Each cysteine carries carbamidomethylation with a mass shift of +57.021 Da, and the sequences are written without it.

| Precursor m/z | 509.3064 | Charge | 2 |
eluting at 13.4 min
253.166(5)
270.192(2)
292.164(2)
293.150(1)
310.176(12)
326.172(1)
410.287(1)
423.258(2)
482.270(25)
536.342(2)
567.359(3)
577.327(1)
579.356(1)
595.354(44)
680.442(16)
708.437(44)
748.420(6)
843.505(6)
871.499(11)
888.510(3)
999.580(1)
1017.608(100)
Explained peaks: 310.176 [y2 +YK] | 423.258 [y3 +I] | 536.342 [y4 +L] | 748.420 [y6 +PD] | 270.192 [b2 +LR] | 482.270 [b4 +PD] | 595.354 [b5 +L] | 708.437 [b6 +I] | 871.499 [b7 +Y] | 292.164 [y2-H2O] | 293.150 [y2-NH3] | 253.166 [b2-NH3] | 567.359 [a5] | 680.442 [a6] | 843.505 [a7] | 1017.608 [parent] | 326.172 [int. PDL]
Assignment: LRPDLIYK (99%)
Modifications: none
Calculated monoisotopic mass: 1016.6019 Da
Precursor mass error: -3.6 ppm
Intensity explained: 97%
Precursor neutral mass: 1016.598 Da

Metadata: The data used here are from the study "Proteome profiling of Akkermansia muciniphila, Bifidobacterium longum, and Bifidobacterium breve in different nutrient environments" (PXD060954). The biological source of the sample is Akkermansia muciniphila ATCC BAA-835. Experimental condition: strain: ATCC BAA-835; treatment: monoculture; medium: BHI base medium; material: cell pellet; time: 24 h. For digestion, trypsin was used. Instrument of acquisition: timsTOF Pro.